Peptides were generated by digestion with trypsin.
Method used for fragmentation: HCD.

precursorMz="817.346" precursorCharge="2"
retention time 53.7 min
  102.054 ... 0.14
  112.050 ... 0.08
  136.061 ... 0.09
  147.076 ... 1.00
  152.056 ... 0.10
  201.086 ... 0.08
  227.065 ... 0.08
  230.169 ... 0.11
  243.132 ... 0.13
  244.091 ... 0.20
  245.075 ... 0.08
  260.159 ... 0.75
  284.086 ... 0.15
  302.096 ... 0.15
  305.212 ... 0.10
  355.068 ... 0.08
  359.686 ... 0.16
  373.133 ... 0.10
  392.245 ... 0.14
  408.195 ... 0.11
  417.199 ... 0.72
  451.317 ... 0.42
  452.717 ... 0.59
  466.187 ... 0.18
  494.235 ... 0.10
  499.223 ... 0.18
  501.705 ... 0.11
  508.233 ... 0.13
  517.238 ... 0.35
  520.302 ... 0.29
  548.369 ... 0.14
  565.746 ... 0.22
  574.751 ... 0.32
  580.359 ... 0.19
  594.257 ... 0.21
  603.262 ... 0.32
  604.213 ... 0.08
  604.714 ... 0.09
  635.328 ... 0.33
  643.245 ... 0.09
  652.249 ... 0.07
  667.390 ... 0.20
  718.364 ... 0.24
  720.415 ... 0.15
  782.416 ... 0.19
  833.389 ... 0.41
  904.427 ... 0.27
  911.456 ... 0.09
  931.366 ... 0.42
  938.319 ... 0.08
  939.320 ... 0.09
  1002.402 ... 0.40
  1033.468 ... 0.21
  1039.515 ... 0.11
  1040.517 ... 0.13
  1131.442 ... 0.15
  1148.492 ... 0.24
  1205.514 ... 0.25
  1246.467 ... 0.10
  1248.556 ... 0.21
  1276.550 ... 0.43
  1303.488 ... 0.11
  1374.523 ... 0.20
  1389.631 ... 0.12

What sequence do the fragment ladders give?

Neutral precursor mass: 1632.677 Da, from m/z 817.346 at charge 2+.

The b series goes from the N-terminus, and its starting value is a proton (1.007):
b1 392.245: +391.238 = S with the terminal +304.21
b2 520.302: +128.057 = Q
b3 635.328: +115.026 = D
b(n) 931.366: +296.038 = an unread stretch
b(n) 1002.402: +71.036 = A
b(n) 1131.442: +129.040 = E
b(n) 1246.467: +115.025 = D
b(n) 1303.488: +57.021 = G
b(n) 1374.523: +71.035 = A
Last b ion to MH+ minus water: 241.15 = possibly L/I + Q (order not shown)

Sequence with mass gaps: (tmtpro)-SQD(296.038 Da)AEDGA(241.15 Da).

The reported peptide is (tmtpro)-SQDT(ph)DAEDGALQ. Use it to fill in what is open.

296.038 = T(ph)D (calculated 296.041)
241.15 = LQ (calculated 241.143)
Total: 1632.684 Da calculated, 1632.677 Da from the precursor.

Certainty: very strong
Annotated peaks: Imm-E at 102.054; y1 at 147.076; internal AE at 201.086; internal ED-H2O at 227.065; y2-NH3 at 243.132; internal QD at 244.091; internal ED at 245.075; y2 at 260.159; internal EDG-H2O at 284.086; internal EDG at 302.096; cleaved tag at 305.212; internal AEDG at 373.133; b1 at 392.245; b2 at 520.302; b3 at 635.328; b4-H3PO4 at 718.364; b5-H3PO4 at 833.389; b6-H3PO4 at 904.427; b5 at 931.366; b6 at 1002.402; b7-H3PO4 at 1033.468; b7 at 1131.442; b8-H3PO4 at 1148.492; b9-H3PO4 at 1205.514; b8 at 1246.467; b10-H3PO4 at 1276.550; b9 at 1303.488; b10 at 1374.523; b11-H3PO4 at 1389.631